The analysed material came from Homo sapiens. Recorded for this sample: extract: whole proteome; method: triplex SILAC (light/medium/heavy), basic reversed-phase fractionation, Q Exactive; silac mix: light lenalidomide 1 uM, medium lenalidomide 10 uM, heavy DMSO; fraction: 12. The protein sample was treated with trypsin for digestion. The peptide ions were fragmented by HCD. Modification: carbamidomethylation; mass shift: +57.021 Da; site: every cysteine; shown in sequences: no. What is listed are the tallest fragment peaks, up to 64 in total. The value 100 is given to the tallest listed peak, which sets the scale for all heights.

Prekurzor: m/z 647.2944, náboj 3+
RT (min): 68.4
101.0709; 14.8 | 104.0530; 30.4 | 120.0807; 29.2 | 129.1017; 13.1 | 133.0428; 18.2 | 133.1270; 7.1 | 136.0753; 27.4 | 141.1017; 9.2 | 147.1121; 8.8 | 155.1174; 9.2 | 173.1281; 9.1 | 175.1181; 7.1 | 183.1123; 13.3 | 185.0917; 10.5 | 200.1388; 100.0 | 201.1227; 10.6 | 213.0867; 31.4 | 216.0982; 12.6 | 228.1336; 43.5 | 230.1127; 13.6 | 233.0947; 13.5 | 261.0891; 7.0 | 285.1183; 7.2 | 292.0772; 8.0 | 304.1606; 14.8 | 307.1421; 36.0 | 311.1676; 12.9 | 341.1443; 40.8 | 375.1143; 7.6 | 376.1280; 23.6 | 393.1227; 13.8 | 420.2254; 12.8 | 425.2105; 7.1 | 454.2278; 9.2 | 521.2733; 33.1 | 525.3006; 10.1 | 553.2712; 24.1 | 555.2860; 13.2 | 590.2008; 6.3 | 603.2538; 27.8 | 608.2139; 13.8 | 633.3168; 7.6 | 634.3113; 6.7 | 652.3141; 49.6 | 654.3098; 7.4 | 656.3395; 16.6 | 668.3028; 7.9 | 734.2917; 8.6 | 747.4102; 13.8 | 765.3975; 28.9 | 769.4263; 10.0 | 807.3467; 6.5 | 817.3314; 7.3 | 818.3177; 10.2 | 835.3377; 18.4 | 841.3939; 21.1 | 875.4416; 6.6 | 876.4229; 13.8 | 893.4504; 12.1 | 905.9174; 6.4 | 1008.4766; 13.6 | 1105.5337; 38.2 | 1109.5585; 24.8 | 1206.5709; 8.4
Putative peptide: NISQCMTPDQLMTLCK, very strong, 99%
Calculated monoisotopic mass: 1938.8672 Da
Mass error: -3.0 ppm
From protein: HEAT repeat-containing protein 3 (HEATR3, Q7Z4Q2)
Position in protein: 530-545
Species: Homo sapiens
Residues the ladder does not order: N1-I2, S3-C5
Labelled peaks:
101.0709; 14.8 "immonium Q" | 104.0530; 30.4 "immonium M" | 120.0807; 29.2 "?" | 129.1017; 13.1 "y1-H2O" | 133.0428; 18.2 "immonium C(cam)" | 133.1270; 7.1 "?" | 136.0753; 27.4 "?" | 141.1017; 9.2 "?" | 147.1121; 8.8 "y1" | 155.1174; 9.2 "?" | 173.1281; 9.1 "internal-IS-CO" | 175.1181; 7.1 "?" | 183.1123; 13.3 "internal-IS-H2O" | 185.0917; 10.5 "internal-PD-CO" | 200.1388; 100.0 "a2" | 201.1227; 10.6 "internal-IS" | 213.0867; 31.4 "internal-PD" | 216.0982; 12.6 "internal-SQ" | 228.1336; 43.5 "b2" | 230.1127; 13.6 "?" | 233.0947; 13.5 "internal-MT" | 261.0891; 7.0 "?" | 285.1183; 7.2 "?" | 292.0772; 8.0 "internal-CM" | 304.1606; 14.8 "?" | 307.1421; 36.0 "y2" | 311.1676; 12.9 "?" | 341.1443; 40.8 "internal-PDQ" | 375.1143; 7.6 "internal-CMT-H2O" | 376.1280; 23.6 "internal-SQC" | 393.1227; 13.8 "internal-CMT" | 420.2254; 12.8 "y3" | 425.2105; 7.1 "b4-H2O" | 454.2278; 9.2 "internal-PDQL" | 521.2733; 33.1 "y4" | 525.3006; 10.1 "?" | 553.2712; 24.1 "y9²⁺" | 555.2860; 13.2 "?" | 590.2008; 6.3 "?" | 603.2538; 27.8 "b5" | 608.2139; 13.8 "?" | 633.3168; 7.6 "?" | 634.3113; 6.7 "?" | 652.3141; 49.6 "y5" | 654.3098; 7.4 "?" | 656.3395; 16.6 "?" | 668.3028; 7.9 "?" | 734.2917; 8.6 "b6" | 747.4102; 13.8 "?" | 765.3975; 28.9 "y6" | 769.4263; 10.0 "?" | 807.3467; 6.5 "a7" | 817.3314; 7.3 "b7-H2O" | 818.3177; 10.2 "b7-NH3" | 835.3377; 18.4 "b7" | 841.3939; 21.1 "?" | 875.4416; 6.6 "y7-H2O" | 876.4229; 13.8 "y7-NH3" | 893.4504; 12.1 "y7" | 905.9174; 6.4 "?" | 1008.4766; 13.6 "y8" | 1105.5337; 38.2 "y9" | 1109.5585; 24.8 "?" | 1206.5709; 8.4 "y10"